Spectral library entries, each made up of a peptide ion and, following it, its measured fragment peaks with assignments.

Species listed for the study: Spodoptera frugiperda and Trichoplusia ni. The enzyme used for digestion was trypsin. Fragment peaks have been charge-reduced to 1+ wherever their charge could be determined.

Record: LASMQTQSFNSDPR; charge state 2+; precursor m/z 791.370
143.082	2	?
157.134	4	a2
175.119	4	y1
185.129	7	b2
191.085	4	SM-CO internal
212.104	1	QT-H2O internal
219.080	3	SM internal
230.114	2	QT internal
254.147	8	b3-H2O
260.107	3	MQ internal
272.172	100	y2
309.192	1	?
327.203	2	?
347.139	3	SMQ internal
385.192	1	b4-H2O
410.166	1	?
418.175	1	ASMQ internal
430.176	1	?
448.185	1	SMQT internal
474.234	2	y4
531.261	1	b5
588.274	5	y5
614.296	1	b6-H2O
735.344	6	y6
822.376	18	y7
890.367	2	?
933.413	2	y8-NH3
950.434	15	y8
1033.465	3	y9-H2O
1051.482	31	y9
1144.499	1	?
1145.481	1	?
1161.530	2	y10-H2O
1162.516	6	y10-NH3
1179.541	15	y10
1275.532	1	?
1292.557	1	b12-H2O
1310.578	5	b12
1379.593	1	y12-H2O
1397.613	7	y12
Reliability: 99%

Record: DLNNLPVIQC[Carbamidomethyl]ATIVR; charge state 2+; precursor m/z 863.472
120.080	1	?
139.748	1	?
175.119	18	y1
188.388	1	?
201.124	3	a2
215.117	1	?
229.093	6	?
229.118	5	b2
280.129	2	?
324.012	2	?
343.162	3	b3
361.188	5	?
429.207	2	a4
457.206	7	b4
461.265	2	?
525.269	2	?
536.233	8	?
570.290	7	b5
571.313	3	?
597.727	2	?
619.320	3	?
719.386	2	y6
750.086	2	?
753.840	2	?
758.828	2	?
766.341	2	?
766.819	2	?
767.338	2	?
779.818	2	?
788.843	9	?
796.861	11	?
797.355	16	?
819.874	6	?
820.480	39	?
823.362	2	?
831.889	2	?
841.890	2	?
846.453	40	?
960.522	7	y8
1059.616	2	y9
1156.652	100	y10
1156.881	3	?
1209.176	2	?
1269.748	2	y11
1574.696	11	?
1618.720	26	?
1636.717	10	?
1663.750	10	?
Reliability: 99%

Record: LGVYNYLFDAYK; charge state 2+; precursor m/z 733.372
120.081	2	imm F
129.102	10	y1-H2O
130.086	5	y1-NH3
136.076	37	imm Y
143.118	4	a2
147.113	11	y1
157.097	2	GV internal
171.113	24	b2
183.113	5	?
199.108	5	?
207.114	2	?
223.108	3	?
225.160	9	?
227.103	10	?
233.092	3	?
235.144	12	VY-CO internal
249.160	3	YL-CO internal
250.119	6	YN-CO internal
263.139	4	VY internal
270.182	28	b3
277.155	4	YL internal
278.114	28	YN internal
289.156	3	?
294.182	5	?
310.177	19	y2
320.160	3	GVY internal
322.177	2	?
334.139	9	FDA internal
339.204	5	?
346.177	2	?
350.136	2	DAY internal
374.171	7	?
376.185	10	LFD internal
381.214	23	y3
388.225	3	?
391.198	11	NYL internal
396.153	3	?
403.200	3	?
405.251	7	?
425.168	3	?
431.193	7	?
441.178	14	YNY internal
445.204	2	?
447.224	8	LFDA internal
463.219	2	?
469.210	3	?
478.230	2	y4-H2O
496.241	24	y4
497.256	4	?
502.268	10	?
509.239	7	?
524.235	5	?
530.263	10	b5-NH3
537.234	2	?
539.251	5	YLFD internal
552.248	2	?
554.263	4	YNYL internal
565.263	5	?
582.293	6	?
597.264	2	?
610.284	6	?
615.319	2	?
617.311	2	?
625.296	2	y5-H2O
626.317	7	?
637.322	5	?
643.309	53	y5
653.295	5	?
665.331	7	?
679.316	2	?
693.326	5	b6-NH3
701.337	2	?
707.307	3	?
710.350	5	b6
724.336	6	?
738.381	2	y6-H2O
756.394	61	y6
807.427	14	?
816.360	3	?
842.371	2	?
859.403	2	?
870.370	5	?
878.462	12	?
887.391	5	?
919.458	58	y7
958.453	2	?
999.459	2	?
1016.476	12	y8-NH3
1025.531	18	?
1033.500	82	y8
1044.466	2	?
1136.563	2	?
1154.575	6	?
1179.539	8	y9-NH3
1196.564	100	y9
1198.555	3	?
1207.545	5	?
1251.622	5	?
1295.633	9	y10
1352.654	35	y11
Reliability: 99%

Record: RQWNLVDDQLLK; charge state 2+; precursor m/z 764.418
122.304	7	?
124.661	8	?
129.102	49	y1-H2O
130.086	10	y1-NH3
133.061	18	?
139.440	8	?
147.113	42	y1
163.064	9	?
178.235	35	?
213.160	12	LV internal
232.129	17	?
249.964	11	?
260.199	21	y2
267.086	10	?
349.690	15	?
414.295	11	?
531.210	12	?
578.282	13	b9²⁺
585.293	16	b4
677.902	13	?
698.377	18	b5
781.138	15	?
797.446	23	b6
912.467	68	b7
1027.492	100	b8
1039.611	14	?
1083.574	17	?
1155.562	68	b9
1156.550	49	?
1182.641	44	?
1240.654	14	a10
1268.630	54	b10
1381.731	18	b11
Reliability: 99%

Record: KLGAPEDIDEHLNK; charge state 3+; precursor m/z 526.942
129.102	40	y1-H2O
130.086	5	y1-NH3
141.102	16	b3-H2O²⁺
147.113	9	y1
155.118	1	?
169.098	10	AP internal
171.113	6	LG internal
187.144	3	?
197.165	6	?
199.108	7	PE-CO internal
201.123	4	DI-CO internal
214.192	1	a2
224.176	2	b2-H2O
225.159	1	b2-NH3
226.120	2	GAP internal
227.103	8	PE internal
229.118	1	DI internal
242.149	1	LGA internal
242.187	4	b2
244.129	1	y2-NH3
245.077	1	ED internal
256.153	3	y4²⁺
261.156	12	y2
267.110	2	EH internal
311.671	5	y5-H2O²⁺
320.677	3	y5²⁺
342.130	15	PED internal
342.249	3	a4
353.220	3	b4-NH3
370.245	21	b4
374.240	8	y3
382.133	7	DEH internal
443.739	8	?
455.217	1	PEDI internal
467.229	1	?
467.299	3	b5
472.279	10	?
492.266	28	?
495.223	5	IDEH internal
511.300	10	y4
532.243	1	?
570.237	5	PEDID internal
571.342	1	?
596.290	3	y10-H2O²⁺
596.343	6	b6
596.780	6	y10-NH3²⁺
609.266	3	?
610.251	4	?
622.327	3	y5-H2O
623.324	4	?
640.339	14	y5
640.810	2	y11²⁺
659.842	1	b12²⁺
660.336	1	?
660.827	1	?
694.348	7	b7-NH3
702.394	1	?
711.367	47	b7
723.336	3	?
725.861	5	y13²⁺
737.361	3	y6-H2O
738.348	5	y6-NH3
740.368	1	?
755.370	50	y6
789.426	5	?
824.454	2	b8
836.344	3	?
837.369	1	?
868.455	22	y7
886.471	54	?
939.481	10	b9
949.429	4	?
965.456	1	?
966.454	3	y8-NH3
983.480	28	y8
1033.499	2	?
1052.536	1	?
1064.459	1	?
1068.524	7	b10
1081.486	1	?
1094.503	1	y9-H2O
1095.488	1	y9-NH3
1112.531	10	y9
1173.553	6	?
1191.564	1	y10-H2O
1192.544	1	y10-NH3
1205.581	5	b11
1209.575	100	y10
1211.593	1	?
1305.633	1	?
1337.631	10	y12
1432.713	7	b13
1561.798	8	?
1578.808	23	precursor
Reliability: 99%